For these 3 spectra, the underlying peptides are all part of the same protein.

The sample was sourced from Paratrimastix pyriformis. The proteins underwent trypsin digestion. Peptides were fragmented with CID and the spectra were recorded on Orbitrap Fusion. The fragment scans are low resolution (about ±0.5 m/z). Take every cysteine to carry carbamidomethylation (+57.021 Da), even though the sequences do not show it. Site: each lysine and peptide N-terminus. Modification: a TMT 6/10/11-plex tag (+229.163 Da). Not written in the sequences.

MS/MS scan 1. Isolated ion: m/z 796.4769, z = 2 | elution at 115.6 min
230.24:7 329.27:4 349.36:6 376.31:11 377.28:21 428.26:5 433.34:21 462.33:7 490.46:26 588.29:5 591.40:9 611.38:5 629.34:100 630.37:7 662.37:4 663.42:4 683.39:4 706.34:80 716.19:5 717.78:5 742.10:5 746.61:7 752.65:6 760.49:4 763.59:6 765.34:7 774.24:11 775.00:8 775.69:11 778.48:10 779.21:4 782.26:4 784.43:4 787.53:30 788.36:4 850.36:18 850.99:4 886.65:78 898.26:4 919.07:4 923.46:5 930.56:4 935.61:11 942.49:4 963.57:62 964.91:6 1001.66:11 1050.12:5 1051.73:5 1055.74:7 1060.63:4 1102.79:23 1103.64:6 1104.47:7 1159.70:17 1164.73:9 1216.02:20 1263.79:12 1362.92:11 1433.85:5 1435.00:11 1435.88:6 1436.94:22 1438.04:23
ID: FITDSGLPVGK
Certainty: secure, 99%
Peak identities: 376.31: y1, 433.34: y2, 629.34: y4, 886.65: y7, 1001.66: y8, 1102.79: y9, 377.28: b1, 490.46: b2, 591.40: b3, 706.34: b4, 850.36: b6, 963.57: b7, 1060.63: b8, 1159.70: b9, 611.38: y4-H2O, 349.36: a1, 462.33: a2, 935.61: a7, 787.53: p-H2O++, 630.37: y4 isotope, 1103.64: y9 isotope

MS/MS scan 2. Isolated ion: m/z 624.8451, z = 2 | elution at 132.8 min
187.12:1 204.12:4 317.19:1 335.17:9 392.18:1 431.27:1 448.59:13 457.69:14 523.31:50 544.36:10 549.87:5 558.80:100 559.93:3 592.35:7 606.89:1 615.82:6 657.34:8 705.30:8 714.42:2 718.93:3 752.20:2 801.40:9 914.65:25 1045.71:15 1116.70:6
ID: NSILGSIMAN
Certainty: secure, 99%
Peak identities: 204.12: y2, 335.17: y3, 448.59: y4, 592.35: y6, 705.30: y7, 544.36: b3, 657.34: b4, 714.42: b5, 801.40: b6, 914.65: b7, 1045.71: b8, 1116.70: b9, 187.12: y2-NH3, 317.19: y3-H2O, 615.82: p-H2O++

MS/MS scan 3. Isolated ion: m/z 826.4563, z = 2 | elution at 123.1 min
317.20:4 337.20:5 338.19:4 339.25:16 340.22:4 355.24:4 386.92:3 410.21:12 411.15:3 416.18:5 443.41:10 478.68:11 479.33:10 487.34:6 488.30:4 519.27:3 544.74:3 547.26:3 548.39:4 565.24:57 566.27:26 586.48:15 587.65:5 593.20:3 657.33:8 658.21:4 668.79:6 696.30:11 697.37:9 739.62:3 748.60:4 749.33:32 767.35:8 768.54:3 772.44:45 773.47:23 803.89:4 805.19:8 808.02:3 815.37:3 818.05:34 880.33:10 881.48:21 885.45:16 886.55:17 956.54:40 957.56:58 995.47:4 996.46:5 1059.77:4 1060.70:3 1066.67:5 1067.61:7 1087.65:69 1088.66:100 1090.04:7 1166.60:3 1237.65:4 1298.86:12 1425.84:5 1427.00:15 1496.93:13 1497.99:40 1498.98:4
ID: SVAVADLAMPLQAH
Certainty: secure, 99%
Peak identities: 355.24: y3, 565.24: y5, 696.30: y6, 767.35: y7, 880.33: y8, 995.47: y9, 1066.67: y10, 317.20: b1, 416.18: b2, 487.34: b3, 586.48: b4, 657.33: b5, 772.44: b6, 885.45: b7, 956.54: b8, 1087.65: b9, 1425.84: b12, 1496.93: b13, 337.20: y3-H2O, 547.26: y5-H2O, 548.39: y5-NH3, 1166.60: b10-H2O, 566.27: y5 isotope, 587.65: b4 isotope, 658.21: b5 isotope, 768.54: y7 isotope, 773.47: b6 isotope

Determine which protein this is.
arginine--tRNA ligase (PAPYR_3916, A0ABQ8UKX4).

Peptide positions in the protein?
SVAVADLAMPLQAH (37-50), NSILGSIMAN (146-155), FITDSGLPVGK (378-388).

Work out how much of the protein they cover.
5% of the sequence (35 out of 729 residues).